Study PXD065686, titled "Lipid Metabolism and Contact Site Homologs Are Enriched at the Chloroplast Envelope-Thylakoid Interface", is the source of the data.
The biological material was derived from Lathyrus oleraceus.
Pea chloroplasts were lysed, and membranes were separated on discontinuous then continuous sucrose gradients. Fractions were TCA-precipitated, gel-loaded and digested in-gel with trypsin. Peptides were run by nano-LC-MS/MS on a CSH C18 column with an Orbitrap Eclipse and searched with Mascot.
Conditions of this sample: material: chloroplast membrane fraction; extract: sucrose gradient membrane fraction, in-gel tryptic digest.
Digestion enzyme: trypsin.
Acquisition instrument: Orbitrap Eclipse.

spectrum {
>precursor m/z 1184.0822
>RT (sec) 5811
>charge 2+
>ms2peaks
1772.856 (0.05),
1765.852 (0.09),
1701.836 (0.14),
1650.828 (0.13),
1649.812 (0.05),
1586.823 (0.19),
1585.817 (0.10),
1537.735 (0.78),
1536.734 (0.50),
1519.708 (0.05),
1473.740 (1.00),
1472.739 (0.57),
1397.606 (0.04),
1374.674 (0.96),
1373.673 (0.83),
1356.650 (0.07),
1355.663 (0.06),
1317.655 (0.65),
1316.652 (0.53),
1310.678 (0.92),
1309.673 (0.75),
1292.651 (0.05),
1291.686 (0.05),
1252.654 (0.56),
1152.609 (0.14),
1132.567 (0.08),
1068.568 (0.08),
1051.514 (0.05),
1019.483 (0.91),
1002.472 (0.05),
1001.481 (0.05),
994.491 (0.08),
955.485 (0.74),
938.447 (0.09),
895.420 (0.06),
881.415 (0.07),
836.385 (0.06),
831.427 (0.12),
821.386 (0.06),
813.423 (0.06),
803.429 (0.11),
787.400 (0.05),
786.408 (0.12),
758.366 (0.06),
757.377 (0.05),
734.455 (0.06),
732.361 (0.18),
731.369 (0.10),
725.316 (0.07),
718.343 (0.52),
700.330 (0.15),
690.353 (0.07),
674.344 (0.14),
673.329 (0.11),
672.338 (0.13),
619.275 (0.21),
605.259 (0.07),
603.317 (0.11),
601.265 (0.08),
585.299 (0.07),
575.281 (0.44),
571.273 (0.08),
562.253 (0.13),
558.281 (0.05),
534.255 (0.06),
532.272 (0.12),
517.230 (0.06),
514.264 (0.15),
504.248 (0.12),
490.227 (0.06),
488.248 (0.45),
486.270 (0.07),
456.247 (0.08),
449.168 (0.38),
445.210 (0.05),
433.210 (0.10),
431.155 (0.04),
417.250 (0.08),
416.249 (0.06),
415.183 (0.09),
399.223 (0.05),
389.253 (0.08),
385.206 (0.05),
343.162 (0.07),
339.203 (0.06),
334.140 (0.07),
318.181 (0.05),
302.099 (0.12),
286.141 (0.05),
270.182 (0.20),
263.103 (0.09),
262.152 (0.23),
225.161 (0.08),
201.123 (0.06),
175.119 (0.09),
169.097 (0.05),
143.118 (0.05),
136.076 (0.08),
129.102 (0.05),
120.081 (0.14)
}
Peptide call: VGIFDADIYGPSLPTM[+15.9949]VSPESR, probability 99%
Molecular formula: C105H163N25O35S | Calculated mass: 2366.1464 Da | Precursor mass error: +1.4 ppm | Cleavages seen: 16 of 21 | Species: Pisum sativum | Neutral mass: 2366.150 Da | Order not fixed by the main ion series: V1-I3, P11-S12, P14-T15, P19-E20
Annotated peaks: y1 at 175.119, y2 at 262.152, y4 at 488.248, y5 at 575.281, y6 at 674.344, y7 at 821.386, y9 at 1019.483, y10 at 1132.567, y12 at 1316.652, y13 at 1373.673, y14 at 1536.734, y15 at 1649.812, b3 at 270.182, b4 at 417.250, b5 at 532.272, b6 at 603.317, b7 at 718.343, b8 at 831.427, b9 at 994.491, b10 at 1051.514, y9-CH4SO at 955.485, y9-H2O at 1001.481, y10-CH4SO at 1068.568, y12-CH4SO at 1252.654, y13-CH4SO at 1309.673, y13-H2O at 1355.663, y13-NH3 at 1356.650, y14-CH4SO at 1472.739, y14-NH3 at 1519.708, y15-CH4SO at 1585.817, b5-H2O at 514.264, b6-H2O at 585.299, b7-H2O at 700.330, b8-H2O at 813.423, a2 at 129.102, a4 at 389.253, a8 at 803.429, internal-DAD at 302.099, internal-GIF at 318.181, internal-FDA at 334.140, internal-SLPT at 399.223, internal-DADI at 415.183, internal-GIFD at 433.210, internal-PTM[+15.9949]V at 445.210, internal-FDAD at 449.168, immonium F at 120.081, immonium Y at 136.076, y13-CH4SO M+1 at 1310.678, y12 M+1 at 1317.655, y13 M+1 at 1374.674, y14-CH4SO M+1 at 1473.740, y14 M+1 at 1537.735